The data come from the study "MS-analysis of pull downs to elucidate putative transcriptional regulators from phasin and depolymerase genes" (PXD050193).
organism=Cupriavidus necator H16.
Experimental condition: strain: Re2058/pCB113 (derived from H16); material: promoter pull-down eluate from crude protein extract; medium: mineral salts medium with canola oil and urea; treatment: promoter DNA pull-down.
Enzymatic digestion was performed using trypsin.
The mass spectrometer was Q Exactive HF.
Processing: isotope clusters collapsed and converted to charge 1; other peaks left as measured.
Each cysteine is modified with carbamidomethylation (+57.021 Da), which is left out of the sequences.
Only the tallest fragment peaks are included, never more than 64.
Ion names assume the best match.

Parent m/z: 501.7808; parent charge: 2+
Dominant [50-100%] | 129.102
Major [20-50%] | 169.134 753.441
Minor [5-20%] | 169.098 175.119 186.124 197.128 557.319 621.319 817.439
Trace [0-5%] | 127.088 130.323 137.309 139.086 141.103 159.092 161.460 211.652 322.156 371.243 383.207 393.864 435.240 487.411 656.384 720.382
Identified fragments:
ion	m/z
y1 +R	175.119
y2 +M[Oxidation]	322.156
y3 +I	435.240
y4 +W	621.319
y5 +V	720.382
y6 +P	817.439
b2 +GK	186.124
y3-CH4SO	371.243
y4-CH4SO	557.319
y5-CH4SO	656.384
y6-CH4SO	753.441
b2-NH3	169.098
int PVW	383.207
imm. W	159.092
Best candidate: GKPVWIM[Oxidation]R (0.99)
Mods: oxidation on M7; Formula: C46H75N13O10S; Theoretical neutral mass: 1001.5481 Da; Mass error: -1.0 ppm; Matched intensity: 40%; Backbone bonds with an ion: 6 of 7; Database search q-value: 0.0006; Protein match: Ubiquinol-cytochrome c reductase iron-sulfur subunit (qcrA, Q0K6A5); Protein's organism: Cupriavidus necator; Neutral mass: 1001.547 Da; Order not shown by the fragments: G1-K2